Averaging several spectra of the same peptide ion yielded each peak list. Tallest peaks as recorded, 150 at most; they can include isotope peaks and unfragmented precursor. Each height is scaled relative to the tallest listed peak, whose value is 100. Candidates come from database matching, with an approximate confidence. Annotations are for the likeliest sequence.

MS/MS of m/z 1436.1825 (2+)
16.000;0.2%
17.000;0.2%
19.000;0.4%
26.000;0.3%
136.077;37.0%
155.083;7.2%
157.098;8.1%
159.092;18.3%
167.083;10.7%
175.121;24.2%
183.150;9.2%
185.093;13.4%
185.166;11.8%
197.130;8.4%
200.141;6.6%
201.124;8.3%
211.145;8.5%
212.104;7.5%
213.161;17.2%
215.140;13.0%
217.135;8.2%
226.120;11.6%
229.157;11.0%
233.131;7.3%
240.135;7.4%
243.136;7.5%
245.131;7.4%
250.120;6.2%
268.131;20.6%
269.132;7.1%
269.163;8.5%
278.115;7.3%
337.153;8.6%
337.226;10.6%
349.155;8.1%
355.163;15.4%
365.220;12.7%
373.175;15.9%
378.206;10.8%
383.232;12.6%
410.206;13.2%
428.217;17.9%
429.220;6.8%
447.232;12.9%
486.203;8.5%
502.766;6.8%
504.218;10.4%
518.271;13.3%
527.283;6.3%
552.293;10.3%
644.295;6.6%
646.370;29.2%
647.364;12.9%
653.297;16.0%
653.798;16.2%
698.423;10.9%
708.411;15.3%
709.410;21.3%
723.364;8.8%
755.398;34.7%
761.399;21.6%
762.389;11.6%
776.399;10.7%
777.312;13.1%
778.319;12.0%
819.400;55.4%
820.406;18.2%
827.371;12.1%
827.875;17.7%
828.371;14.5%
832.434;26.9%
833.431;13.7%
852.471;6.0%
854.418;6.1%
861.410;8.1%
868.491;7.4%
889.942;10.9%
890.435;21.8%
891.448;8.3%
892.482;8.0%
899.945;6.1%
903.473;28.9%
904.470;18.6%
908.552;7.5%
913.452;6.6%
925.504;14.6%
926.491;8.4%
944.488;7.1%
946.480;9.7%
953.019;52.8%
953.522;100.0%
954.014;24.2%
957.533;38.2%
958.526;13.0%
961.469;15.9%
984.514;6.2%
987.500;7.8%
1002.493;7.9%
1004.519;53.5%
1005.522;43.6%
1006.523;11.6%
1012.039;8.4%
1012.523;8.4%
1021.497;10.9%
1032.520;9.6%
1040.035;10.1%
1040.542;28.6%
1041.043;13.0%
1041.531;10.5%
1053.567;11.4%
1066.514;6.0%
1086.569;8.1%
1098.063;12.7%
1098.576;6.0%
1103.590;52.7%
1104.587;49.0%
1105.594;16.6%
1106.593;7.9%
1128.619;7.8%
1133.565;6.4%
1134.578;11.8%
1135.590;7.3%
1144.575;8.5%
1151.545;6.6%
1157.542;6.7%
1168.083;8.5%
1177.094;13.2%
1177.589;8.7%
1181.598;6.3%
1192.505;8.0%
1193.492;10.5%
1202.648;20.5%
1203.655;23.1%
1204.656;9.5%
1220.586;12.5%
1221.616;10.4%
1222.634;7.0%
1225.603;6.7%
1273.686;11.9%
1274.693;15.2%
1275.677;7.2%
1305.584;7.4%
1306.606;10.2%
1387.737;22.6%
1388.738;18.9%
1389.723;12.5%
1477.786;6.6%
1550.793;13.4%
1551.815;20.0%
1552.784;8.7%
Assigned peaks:
1004.52	y10+
1103.59	y11+
1104.59	y11+ isotope
1005.52	y10+ isotope
136.08	imm. Y
646.37	y6+
903.47	y9+
832.43	y8+
175.12	y1+
1203.66	y12+ isotope
1387.74	y14+
761.40	y7+
268.13	b3-H2O+
1202.65	y12+
1551.82	y15+ isotope
1388.74	y14+ isotope
904.47	y9+ isotope
1105.59	y11+ 2nd isotope
373.18	b4+
355.16	b4-H2O+
1274.69	y13+ isotope
833.43	y8+ isotope
1550.79	y15+
185.09	b2+
518.27	y5+
777.31	b8+
647.36	y6+ isotope
447.23	y4+
1389.72	y14+ 2nd isotope
778.32	b8+ isotope
1273.69	y13+
1006.52	y10+ 2nd isotope
167.08	b2-H2O+
504.22	b5+
1204.66	y12+ 2nd isotope
486.20	b5-H2O+
157.10	a2+
349.16	int. YNA
1086.57	y11-NH3+
1106.59	y11+ 3rd isotope
987.50	y10-NH3+
1275.68	y13+ 2nd isotope
269.13	b3-H2O+ isotope
429.22	y4-H2O+
Sequence: PSTSMSADGP(+15.99)FNLYNAVVTAADKASANR [70%] / PSTSM(+15.99)SADGPFNLYNAVVTAADKASANR [25%]
Taxon: Escherichia coli

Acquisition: Sampled organism(s): Escherichia coli. Fragmentation = HCD.